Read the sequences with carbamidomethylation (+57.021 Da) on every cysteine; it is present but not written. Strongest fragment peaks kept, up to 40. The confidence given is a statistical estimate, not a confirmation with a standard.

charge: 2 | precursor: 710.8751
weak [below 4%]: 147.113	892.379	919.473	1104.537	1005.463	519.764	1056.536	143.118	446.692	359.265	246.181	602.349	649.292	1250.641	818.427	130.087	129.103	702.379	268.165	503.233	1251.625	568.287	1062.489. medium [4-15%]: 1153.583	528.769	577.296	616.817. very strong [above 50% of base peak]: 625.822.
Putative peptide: GLPPHTTDQDLVK - near certain, 99%
Elemental formula: C62H101N17O21 | Theoretical neutral mass: 1419.7358 Da | Mass error: -0.1 ppm | Intensity explained: 91% | Cleavages seen: 9 of 12 | Order not fixed by the main ion series: G1-L2, T7-D8, Q9-D10
Peak identities: y11²⁺ at 625.822, y10 at 1153.583, y9²⁺ at 528.769, y10²⁺ at 577.296, y11-H2O²⁺ at 616.817, y1 at 147.113, y8 at 919.473, y9-H2O²⁺ at 519.764, y9 at 1056.536, a2 at 143.118, y3 at 359.265, y2 at 246.181, y5 at 602.349, internal-PPHTTD at 649.292, y11 at 1250.641, y7 at 818.427, y1-NH3 at 130.087, y1-H2O at 129.103, b3 at 268.165, y10-H2O²⁺ at 568.287, b10 at 1062.489

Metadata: Experimental condition: run type: standard. MS/MS fragmentation: HCD. Sample: chemically synthesised peptides.